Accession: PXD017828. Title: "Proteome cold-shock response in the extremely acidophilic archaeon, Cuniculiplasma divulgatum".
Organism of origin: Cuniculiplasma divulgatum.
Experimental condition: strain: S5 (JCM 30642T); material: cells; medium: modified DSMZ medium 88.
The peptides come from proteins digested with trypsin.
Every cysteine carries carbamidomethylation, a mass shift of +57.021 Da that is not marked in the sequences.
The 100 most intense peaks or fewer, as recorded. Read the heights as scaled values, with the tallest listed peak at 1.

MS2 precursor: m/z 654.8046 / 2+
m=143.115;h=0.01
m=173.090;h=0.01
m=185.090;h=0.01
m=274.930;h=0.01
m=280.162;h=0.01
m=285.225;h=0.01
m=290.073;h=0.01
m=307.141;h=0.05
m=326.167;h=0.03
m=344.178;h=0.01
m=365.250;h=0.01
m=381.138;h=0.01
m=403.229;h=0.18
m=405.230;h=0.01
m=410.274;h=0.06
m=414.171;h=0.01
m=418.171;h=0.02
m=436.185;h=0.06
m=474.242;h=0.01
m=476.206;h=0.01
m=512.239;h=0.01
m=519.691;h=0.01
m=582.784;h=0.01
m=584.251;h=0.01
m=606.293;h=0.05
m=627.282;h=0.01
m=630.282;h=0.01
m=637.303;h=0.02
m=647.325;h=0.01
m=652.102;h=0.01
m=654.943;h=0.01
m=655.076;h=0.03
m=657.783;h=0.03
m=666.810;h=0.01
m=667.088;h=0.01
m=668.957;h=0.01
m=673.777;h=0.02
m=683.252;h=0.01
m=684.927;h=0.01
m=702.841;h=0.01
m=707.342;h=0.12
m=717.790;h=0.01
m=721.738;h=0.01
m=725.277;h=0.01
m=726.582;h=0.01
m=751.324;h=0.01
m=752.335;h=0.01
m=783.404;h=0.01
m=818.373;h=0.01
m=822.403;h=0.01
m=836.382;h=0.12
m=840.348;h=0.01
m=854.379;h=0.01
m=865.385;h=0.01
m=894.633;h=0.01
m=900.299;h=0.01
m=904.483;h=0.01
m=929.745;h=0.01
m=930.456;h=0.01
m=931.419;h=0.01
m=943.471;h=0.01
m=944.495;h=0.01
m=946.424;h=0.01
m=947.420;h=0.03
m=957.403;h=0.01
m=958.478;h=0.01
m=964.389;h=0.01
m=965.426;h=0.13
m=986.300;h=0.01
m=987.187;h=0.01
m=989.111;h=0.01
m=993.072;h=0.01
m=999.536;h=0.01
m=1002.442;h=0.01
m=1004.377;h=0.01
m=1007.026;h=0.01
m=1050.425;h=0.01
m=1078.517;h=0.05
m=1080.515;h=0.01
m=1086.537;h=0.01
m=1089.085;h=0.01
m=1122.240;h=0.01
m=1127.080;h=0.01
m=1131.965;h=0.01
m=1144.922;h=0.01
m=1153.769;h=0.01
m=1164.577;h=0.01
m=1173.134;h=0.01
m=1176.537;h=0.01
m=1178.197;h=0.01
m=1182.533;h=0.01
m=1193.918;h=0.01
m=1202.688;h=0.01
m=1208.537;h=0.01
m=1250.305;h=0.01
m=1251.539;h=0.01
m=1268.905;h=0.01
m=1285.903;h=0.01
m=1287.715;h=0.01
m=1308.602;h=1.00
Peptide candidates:
#1 ETLEETGIECK, probability 99%
PTMs: only the fixed ones
Molecular formula: C53H89N13O23S
Precursor error: +2.4 ppm
Share of listed intensity explained: 67%
Protein: Bis(5'-nucleosyl)-tetraphosphatase [asymmetrical] (CPM_0431, A0A1N5T5B8)
Observed mass: 1307.595 Da
Labelled peaks: parent 1308.602 | y8 965.426 | y7 836.382 | y6 707.342 | y3 436.185 | y5 606.293 | y9 1078.517 | y2 307.141 | b3-H2O 326.167 | y8-H2O 947.420 | y3-H2O 418.171 | y7-H2O 818.373 | b5-H2O 584.251 | b3 344.178